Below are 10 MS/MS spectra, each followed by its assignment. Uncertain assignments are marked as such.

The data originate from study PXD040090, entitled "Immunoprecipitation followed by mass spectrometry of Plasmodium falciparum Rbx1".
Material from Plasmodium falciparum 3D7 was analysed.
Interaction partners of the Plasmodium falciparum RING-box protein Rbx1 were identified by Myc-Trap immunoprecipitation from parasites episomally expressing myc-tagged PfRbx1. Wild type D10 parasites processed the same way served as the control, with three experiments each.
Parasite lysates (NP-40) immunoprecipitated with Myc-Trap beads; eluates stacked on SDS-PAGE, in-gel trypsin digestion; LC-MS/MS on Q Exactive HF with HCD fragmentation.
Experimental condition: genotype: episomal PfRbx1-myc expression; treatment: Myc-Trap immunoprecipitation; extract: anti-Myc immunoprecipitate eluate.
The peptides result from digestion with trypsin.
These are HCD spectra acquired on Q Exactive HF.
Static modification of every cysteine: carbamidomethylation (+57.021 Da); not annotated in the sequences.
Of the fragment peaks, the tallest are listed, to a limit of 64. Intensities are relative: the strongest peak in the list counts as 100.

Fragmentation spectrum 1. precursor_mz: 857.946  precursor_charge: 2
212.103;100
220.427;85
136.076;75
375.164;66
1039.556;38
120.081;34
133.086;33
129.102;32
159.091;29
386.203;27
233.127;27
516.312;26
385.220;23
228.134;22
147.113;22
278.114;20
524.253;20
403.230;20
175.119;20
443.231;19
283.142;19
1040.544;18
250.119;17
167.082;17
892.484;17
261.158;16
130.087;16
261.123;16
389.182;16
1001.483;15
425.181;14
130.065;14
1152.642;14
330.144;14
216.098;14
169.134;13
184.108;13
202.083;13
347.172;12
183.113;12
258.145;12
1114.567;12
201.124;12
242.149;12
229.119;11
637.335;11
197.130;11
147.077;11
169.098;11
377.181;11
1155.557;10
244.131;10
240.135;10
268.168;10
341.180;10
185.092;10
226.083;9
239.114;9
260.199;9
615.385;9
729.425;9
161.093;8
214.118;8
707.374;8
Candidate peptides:
- TSPNYIFYNVIQQK	0.99
Bond coverage: 8 of 13
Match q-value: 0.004
Measured neutral mass: 1713.877 Da
What each peak is: 120.081 is immonium F, 129.102 is y1-H2O, 130.087 is y1-NH3, 136.076 is immonium Y, 147.113 is y1, 161.093 is a2, 258.145 is a3, 375.164 is PNY internal, 377.181 is YNV internal, 385.220 is y3-H2O, 386.203 is y3-NH3, 403.230 is y3, 425.181 is FYN internal, 516.312 is y4, 524.253 is FYNV internal, 615.385 is y5, 729.425 is y6, 892.484 is y7, 1039.556 is y8, 1152.642 is y9

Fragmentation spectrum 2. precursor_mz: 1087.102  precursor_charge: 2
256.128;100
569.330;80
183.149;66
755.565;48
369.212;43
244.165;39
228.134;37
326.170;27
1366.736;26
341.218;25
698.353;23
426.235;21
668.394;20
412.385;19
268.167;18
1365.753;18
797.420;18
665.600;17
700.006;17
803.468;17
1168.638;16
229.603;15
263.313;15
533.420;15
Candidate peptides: no reliable match
Measured neutral mass: 2172.189 Da

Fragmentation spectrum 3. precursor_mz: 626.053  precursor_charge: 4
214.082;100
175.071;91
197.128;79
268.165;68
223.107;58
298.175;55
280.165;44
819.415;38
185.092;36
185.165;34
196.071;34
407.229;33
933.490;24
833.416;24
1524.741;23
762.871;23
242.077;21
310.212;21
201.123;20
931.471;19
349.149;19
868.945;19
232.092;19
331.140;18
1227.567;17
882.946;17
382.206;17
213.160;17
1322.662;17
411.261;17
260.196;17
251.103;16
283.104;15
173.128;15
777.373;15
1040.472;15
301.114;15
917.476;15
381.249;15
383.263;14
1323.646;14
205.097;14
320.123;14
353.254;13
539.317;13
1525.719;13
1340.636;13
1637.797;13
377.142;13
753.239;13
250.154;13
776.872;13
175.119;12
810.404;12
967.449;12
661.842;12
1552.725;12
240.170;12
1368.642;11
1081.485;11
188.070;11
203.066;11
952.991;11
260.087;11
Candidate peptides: unknown
Measured neutral mass: 2500.183 Da

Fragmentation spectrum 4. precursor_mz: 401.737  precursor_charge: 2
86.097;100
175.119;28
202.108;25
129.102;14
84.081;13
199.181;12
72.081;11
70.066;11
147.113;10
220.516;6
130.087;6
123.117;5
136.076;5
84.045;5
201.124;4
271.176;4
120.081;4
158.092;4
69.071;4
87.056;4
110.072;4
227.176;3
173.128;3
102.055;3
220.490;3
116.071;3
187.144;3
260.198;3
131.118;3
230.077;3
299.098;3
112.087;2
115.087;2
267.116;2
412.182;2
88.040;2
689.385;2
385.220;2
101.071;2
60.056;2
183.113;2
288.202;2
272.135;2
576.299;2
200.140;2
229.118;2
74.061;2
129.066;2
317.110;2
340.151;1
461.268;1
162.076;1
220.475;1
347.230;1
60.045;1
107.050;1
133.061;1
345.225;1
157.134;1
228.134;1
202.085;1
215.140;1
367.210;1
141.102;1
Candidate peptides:
- ILDNSLK	0.95
Bond coverage: 6 of 6
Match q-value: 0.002
Measured neutral mass: 801.459 Da
What each peak is: 60.045 is immonium S, 84.081 is immonium K-NH3, 86.097 is immonium L/I, 87.056 is immonium N, 88.040 is immonium D, 129.102 is y1-H2O, 130.087 is y1-NH3, 147.113 is y1, 199.181 is a2, 227.176 is b2, 260.198 is y2, 299.098 is DNS-H2O internal, 317.110 is DNS internal, 347.230 is y3, 461.268 is y4, 576.299 is y5, 689.385 is y6

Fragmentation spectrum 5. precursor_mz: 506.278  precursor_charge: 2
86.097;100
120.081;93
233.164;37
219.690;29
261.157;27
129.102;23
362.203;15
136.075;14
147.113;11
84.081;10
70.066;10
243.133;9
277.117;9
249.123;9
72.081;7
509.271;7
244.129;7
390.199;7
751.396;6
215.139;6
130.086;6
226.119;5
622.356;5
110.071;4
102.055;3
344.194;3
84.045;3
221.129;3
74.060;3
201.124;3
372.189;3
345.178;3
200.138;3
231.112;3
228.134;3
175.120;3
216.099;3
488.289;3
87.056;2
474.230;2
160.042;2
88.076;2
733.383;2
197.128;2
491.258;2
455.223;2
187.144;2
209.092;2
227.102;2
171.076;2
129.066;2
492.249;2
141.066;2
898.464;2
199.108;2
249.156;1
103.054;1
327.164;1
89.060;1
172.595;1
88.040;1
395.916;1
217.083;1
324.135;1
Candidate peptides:
- LFELFTNK	0.98
Bond coverage: 7 of 7
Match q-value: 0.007
Measured neutral mass: 1010.541 Da
What each peak is: 74.060 is immonium T, 84.045 is immonium E-H2O, 84.081 is immonium K-NH3, 86.097 is immonium L/I, 87.056 is immonium N, 102.055 is immonium E, 120.081 is immonium F, 129.102 is y1-H2O, 130.086 is y1-NH3, 147.113 is y1, 215.139 is EL-CO internal, 216.099 is TN internal, 221.129 is FT-CO internal, 231.112 is FT-H2O internal, 233.164 is a2, 243.133 is EL internal, 244.129 is y2-NH3, 249.123 is FT internal, 261.157 is b2, 277.117 is FE internal, 344.194 is y3-H2O, 345.178 is y3-NH3, 362.203 is y3, 372.189 is b3-H2O, 390.199 is b3, 491.258 is y4-H2O, 492.249 is y4-NH3, 509.271 is y4, 622.356 is y5, 733.383 is b6-H2O, 751.396 is b6, 898.464 is y7

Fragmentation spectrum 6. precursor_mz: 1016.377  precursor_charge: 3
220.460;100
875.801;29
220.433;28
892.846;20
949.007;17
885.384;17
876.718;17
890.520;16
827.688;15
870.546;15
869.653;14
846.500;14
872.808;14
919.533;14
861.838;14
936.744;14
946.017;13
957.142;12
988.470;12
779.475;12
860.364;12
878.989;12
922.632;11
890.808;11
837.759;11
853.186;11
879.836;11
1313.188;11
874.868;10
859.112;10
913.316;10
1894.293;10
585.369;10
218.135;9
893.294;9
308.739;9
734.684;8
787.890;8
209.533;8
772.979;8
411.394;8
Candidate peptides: unknown
Measured neutral mass: 3046.109 Da

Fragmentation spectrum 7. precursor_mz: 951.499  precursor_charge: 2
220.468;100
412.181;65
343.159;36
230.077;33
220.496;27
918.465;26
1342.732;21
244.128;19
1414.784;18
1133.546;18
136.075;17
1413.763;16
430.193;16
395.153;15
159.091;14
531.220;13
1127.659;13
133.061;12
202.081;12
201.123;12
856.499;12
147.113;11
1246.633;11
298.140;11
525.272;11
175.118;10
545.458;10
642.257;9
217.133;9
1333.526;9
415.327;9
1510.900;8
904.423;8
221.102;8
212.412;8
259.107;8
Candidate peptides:
- NDLSIIISQGPFNDIQK	0.90
Bond coverage: 7 of 16
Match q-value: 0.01
Measured neutral mass: 1900.983 Da
What each peak is: 147.113 is y1, 202.081 is a2, 230.077 is b2, 343.159 is b3, 412.181 is b4-H2O, 430.193 is b4, 525.272 is b5-H2O, 918.465 is y8, 1133.546 is y10, 1246.633 is y11

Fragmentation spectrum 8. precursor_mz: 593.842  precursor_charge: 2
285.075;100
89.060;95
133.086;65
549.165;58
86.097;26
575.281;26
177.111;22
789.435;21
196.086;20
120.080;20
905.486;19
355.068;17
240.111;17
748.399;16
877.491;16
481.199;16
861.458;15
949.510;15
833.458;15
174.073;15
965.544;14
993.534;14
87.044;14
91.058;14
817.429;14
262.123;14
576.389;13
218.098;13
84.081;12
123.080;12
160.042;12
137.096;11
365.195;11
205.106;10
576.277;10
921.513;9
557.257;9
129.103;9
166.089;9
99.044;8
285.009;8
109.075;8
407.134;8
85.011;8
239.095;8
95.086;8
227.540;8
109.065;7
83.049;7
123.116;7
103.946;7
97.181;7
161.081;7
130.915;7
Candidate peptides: no confident match
Measured neutral mass: 1185.669 Da

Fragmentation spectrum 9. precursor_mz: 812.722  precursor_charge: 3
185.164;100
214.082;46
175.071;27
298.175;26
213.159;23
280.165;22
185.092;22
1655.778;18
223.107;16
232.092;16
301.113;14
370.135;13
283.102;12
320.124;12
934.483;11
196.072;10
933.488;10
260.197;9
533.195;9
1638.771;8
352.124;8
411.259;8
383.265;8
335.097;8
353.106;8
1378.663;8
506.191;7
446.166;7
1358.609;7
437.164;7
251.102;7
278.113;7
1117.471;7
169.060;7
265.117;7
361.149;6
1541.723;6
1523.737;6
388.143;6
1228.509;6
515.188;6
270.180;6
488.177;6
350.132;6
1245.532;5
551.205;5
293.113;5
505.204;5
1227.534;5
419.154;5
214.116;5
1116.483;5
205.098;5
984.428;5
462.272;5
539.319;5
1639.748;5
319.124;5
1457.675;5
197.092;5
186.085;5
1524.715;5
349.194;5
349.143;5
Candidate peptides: not identified
Measured neutral mass: 2435.144 Da

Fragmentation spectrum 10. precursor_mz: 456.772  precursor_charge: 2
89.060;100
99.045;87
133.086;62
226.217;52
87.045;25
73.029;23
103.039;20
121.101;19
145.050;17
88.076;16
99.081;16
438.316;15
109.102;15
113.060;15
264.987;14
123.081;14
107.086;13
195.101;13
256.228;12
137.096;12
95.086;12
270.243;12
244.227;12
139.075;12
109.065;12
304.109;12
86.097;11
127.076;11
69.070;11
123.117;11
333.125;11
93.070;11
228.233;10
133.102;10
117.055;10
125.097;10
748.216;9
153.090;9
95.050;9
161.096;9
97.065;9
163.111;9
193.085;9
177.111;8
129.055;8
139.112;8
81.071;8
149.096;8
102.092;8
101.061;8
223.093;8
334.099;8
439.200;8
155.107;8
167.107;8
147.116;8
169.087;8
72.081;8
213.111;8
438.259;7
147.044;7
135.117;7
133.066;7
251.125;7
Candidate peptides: no confident match
Measured neutral mass: 911.529 Da